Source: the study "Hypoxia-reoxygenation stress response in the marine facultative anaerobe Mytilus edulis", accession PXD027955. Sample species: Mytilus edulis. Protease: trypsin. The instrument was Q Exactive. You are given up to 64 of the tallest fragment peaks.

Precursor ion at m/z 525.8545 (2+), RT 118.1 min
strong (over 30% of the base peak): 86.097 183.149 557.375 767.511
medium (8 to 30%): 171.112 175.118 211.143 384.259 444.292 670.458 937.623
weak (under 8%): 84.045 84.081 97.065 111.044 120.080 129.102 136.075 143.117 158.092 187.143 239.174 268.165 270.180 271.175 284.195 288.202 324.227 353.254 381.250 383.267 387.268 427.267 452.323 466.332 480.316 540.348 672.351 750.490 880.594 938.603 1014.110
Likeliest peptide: LGLPILGVIR
Certainty: 0.99
Modified residues: none
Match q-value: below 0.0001
Order not shown by the fragments: none
Annotation: 767.511 y7, 86.097 imm(L/I), 557.375 y5, 183.149 LP-CO internal, 444.292 y4, 211.143 LP internal, 384.259 y7++, 670.458 y6, 171.112 b2, 175.118 y1, 937.623 y9, 381.250 b4, 284.195 b3, 324.227 LPI internal, 480.316 PILGV internal, 288.202 y2, 143.117 a2, 540.348 y5-NH3, 271.175 y2-NH3, 750.490 y7-NH3, 427.267 y4-NH3, 270.180 LGV internal, 880.594 y8, 387.268 y3, 268.165 GLP internal, 158.092 y1-NH3, 383.267 ILGV internal, 353.254 a4